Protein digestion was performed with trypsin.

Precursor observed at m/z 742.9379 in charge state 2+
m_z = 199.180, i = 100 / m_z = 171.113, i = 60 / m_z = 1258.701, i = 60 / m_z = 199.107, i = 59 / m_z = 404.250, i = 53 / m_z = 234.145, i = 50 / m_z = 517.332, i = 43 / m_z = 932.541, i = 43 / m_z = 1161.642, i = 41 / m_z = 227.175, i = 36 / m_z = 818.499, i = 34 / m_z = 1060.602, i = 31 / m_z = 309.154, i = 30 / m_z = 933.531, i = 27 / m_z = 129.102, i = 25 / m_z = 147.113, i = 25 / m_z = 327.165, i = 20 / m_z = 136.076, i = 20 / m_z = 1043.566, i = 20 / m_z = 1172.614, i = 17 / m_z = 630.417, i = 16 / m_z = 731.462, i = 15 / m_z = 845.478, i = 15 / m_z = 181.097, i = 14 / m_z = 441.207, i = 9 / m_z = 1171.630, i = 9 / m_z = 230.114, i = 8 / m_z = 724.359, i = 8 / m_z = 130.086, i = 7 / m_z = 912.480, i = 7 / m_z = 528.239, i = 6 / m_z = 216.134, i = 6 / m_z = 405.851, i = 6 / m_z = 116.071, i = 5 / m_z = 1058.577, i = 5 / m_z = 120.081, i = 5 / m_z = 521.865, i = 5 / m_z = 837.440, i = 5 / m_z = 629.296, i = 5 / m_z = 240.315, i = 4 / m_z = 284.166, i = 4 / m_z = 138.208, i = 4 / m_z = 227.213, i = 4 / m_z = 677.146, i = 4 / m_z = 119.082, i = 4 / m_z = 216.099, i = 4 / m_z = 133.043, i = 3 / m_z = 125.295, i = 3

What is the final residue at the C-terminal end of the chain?
It is lysine (K).

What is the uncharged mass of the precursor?
By the relation M = (m/z − 1.00728) × 2, M is 1483.861 Da.

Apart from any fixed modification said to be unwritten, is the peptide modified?
None.

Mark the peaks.
199.180 (a2), 171.113 (LG internal), 1258.701 (y12), 199.107 (PT internal), 404.250 (y4), 234.145 (y2), 517.332 (y5), 932.541 (y9), 1161.642 (y11), 227.175 (b2), 818.499 (y8), 1060.602 (y10), 309.154 (PTQ-H2O internal), 129.102 (y1-H2O), 147.113 (y1), 327.165 (PTQ internal), 1043.566 (y10-NH3), 630.417 (y6), 731.462 (y7), 181.097 (PT-H2O internal), 441.207 (PTQN internal), 230.114 (TQ internal), 130.086 (y1-NH3), 528.239 (PTQNS internal), 216.134 (y2-H2O), 837.440 (b8-H2O)

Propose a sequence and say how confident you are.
{"ILPTQNSTILGLSK": 0.99}

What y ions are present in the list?
y1, y2, y4, y5, y6, y7, y8, y9, y10, y11 and y12.

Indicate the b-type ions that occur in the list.
b2.

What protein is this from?
SH3 domain-containing protein (F7218_02150, A0A7K1NZ34, Helicobacter pylori), residues 345 to 358 (not unique: other genes encoding it, 39).

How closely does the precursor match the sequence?
The deviation from the calculated m/z of 742.9378 is +0.2 ppm.